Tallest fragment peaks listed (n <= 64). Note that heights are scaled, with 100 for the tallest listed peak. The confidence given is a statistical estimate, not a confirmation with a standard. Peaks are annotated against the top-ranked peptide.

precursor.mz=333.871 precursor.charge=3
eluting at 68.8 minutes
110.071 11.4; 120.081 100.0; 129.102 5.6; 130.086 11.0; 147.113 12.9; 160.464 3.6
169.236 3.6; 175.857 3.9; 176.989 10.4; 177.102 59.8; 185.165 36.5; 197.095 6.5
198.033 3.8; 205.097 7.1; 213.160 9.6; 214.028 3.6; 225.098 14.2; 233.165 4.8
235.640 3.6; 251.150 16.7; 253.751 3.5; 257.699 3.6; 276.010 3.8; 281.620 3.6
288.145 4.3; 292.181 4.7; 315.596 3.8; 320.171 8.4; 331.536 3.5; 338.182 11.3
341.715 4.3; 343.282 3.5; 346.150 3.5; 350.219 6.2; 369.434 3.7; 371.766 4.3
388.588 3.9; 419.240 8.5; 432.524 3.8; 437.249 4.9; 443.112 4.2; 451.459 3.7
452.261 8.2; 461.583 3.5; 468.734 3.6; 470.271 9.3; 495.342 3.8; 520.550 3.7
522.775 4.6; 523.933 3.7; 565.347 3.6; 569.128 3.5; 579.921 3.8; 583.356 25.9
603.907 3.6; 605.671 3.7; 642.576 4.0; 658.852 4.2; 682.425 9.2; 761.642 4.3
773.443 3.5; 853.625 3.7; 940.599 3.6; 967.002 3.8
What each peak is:
147.11	y1 +K
470.27	y4 +HSV
235.64	y4++
583.36	y5 +L
292.18	y5++
682.43	y6 +V
341.72	y6++
205.10	b2 +GF
129.10	y1-H2O
130.09	y1-NH3
452.26	y4-H2O
565.35	y5-H2O
177.10	a2
185.17	LV-CO internal
213.16	LV internal
225.10	HS internal
251.15	LH internal
320.17	LHS-H2O internal
338.18	LHS internal
350.22	VLH internal
437.25	VLHS internal
110.07	H immonium
120.08	F immonium
Sequence: GFLVLHSVK
Probability correct: 99%
Lower-ranked matches: none
Modifications: none | Theoretical neutral mass: 998.5913 Da | Explained intensity: 69% | Backbone bonds with an ion: 5 of 8 | From protein: Ysc84 actin-binding domain-containing protein (CHLRE_12g541600v5, A8IYW5) | Location: 39-47 | Observed mass: 998.591 Da | Order not shown by the fragments: G1-F2, H6-V8

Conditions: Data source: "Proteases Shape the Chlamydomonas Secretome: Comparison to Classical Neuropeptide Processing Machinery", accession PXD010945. The sample is from Chlamydomonas reinhardtii. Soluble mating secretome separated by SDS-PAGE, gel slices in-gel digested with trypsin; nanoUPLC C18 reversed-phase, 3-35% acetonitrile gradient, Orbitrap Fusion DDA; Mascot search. Sample details: material: soluble secretome of mating gametes; extract: SDS-PAGE gel slice, tryptic digest. The digest was prepared with trypsin. Analysis was carried out on Orbitrap Fusion.